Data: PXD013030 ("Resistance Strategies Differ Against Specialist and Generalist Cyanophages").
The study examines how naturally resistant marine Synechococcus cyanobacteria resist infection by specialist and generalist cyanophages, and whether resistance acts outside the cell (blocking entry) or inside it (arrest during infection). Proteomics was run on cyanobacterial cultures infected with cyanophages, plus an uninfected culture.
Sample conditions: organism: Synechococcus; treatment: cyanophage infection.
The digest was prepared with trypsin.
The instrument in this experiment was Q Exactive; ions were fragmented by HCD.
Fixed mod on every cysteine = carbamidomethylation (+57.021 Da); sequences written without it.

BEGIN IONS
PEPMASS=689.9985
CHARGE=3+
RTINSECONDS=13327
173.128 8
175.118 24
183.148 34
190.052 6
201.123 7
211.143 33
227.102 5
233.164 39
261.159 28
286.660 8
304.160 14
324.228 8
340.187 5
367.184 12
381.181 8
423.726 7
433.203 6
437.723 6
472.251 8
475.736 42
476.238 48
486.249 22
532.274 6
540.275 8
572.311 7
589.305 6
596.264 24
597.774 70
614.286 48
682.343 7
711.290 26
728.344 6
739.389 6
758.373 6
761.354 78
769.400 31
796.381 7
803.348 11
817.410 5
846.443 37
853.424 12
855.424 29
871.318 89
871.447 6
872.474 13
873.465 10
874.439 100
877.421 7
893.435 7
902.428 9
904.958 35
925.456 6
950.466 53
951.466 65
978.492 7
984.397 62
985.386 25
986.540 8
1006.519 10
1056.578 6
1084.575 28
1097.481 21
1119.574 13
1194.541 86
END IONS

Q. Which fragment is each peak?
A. 175.118 (y1 +R) | 304.160 (y2 +E) | 433.203 (y3 +E) | 596.264 (y4 +Y) | 711.290 (y5 +D) | 871.318 (y6 +C) | 984.397 (y7 +I) | 1097.481 (y8 +L) | 1194.541 (y9 +P) | 597.774 (y9++) | 614.286 (b6) | 761.354 (b7 +F) | 381.181 (b7++) | 874.439 (b8 +L) | 437.723 (b8++) | 486.249 (b9++ +P) | 1084.575 (b10 +L) | 728.344 (b13-NH3++) | 846.443 (a8) | 1056.578 (a10) | 183.148 (internal LP-CO) | 211.143 (internal LP) | 233.164 (internal FL-CO) | 261.159 (internal FL) | 324.228 (internal LPL)

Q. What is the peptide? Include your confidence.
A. GRDGIDFLPLICDYEER, 0.99